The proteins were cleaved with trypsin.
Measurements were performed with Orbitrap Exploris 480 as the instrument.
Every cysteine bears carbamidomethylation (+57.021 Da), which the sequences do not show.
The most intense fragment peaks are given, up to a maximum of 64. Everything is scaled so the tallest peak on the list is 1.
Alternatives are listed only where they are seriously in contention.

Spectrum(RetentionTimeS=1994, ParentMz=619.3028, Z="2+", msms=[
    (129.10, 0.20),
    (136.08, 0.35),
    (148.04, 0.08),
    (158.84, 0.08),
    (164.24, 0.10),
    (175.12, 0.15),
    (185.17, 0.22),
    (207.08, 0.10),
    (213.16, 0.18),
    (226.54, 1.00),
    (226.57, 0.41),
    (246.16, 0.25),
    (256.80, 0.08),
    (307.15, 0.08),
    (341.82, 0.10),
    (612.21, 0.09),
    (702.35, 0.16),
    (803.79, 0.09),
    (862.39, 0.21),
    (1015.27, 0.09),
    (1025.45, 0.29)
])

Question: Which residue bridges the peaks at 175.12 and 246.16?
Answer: Gap: 71.04 | Match: alanine (A) | Residue mass: 71.04

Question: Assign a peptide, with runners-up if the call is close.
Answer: {"VLYCANVGDAR": "99%"}

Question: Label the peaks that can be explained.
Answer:
* 175.12 = y(1)
* 246.16 = y(2)
* 702.35 = y(7)
* 862.39 = y(8)
* 1025.45 = y(9)
* 213.16 = b(2)
* 185.17 = a(2)
* 136.08 = immonium Y

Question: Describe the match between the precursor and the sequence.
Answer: The error is -0.9 ppm, given a calculated m/z of 619.3033.

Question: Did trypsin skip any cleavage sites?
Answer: None were missed.

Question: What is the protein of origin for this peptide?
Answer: Protein serine/threonine phosphatase 2C (DAEQUDRAFT_723404, A0A165SM72, Daedalea quercina), residues 221 to 231 (shared; other genes: 1).

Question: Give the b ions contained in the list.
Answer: b2.